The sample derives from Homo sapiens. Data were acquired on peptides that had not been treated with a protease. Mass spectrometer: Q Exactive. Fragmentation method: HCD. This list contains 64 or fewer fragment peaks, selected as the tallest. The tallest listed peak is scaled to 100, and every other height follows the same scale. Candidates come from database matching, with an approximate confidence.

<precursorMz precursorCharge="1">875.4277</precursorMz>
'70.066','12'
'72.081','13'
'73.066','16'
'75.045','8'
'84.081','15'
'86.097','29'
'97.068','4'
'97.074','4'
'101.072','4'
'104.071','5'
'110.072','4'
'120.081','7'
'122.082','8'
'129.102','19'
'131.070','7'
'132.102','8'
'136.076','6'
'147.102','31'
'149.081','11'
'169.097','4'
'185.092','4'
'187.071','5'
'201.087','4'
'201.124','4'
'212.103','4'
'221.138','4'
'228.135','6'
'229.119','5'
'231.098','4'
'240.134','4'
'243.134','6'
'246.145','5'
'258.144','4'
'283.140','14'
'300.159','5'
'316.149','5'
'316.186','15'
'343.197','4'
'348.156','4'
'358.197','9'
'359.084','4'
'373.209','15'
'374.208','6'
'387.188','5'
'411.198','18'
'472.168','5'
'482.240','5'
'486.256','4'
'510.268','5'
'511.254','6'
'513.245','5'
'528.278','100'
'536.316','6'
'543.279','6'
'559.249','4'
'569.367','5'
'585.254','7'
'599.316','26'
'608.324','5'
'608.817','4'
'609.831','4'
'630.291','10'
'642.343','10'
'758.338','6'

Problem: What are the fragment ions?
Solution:
ion	m/z
imm(P)	70.066
imm(V)	72.081
imm(Q)	101.072
imm(F)	120.081
PGG internal	212.103
y2-18	228.135
y2	246.145
APGG internal	283.140
b3	348.156
y4	374.208
PGGAQ internal	411.198
y6-17	511.254
y6	528.278
b6	559.249
y7	599.316
b7	630.291
b8	758.338

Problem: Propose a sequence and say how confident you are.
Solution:
  FEAPGGAQV | 99%

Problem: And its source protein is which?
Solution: DNA-binding protein RFX2 (RFX2, P48378), residues 109 to 117.

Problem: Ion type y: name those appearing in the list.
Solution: y2, y4, y6 and y7.

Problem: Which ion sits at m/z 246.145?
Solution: m/z 246.145: y2, the last 2 residues (QV), charge 1+.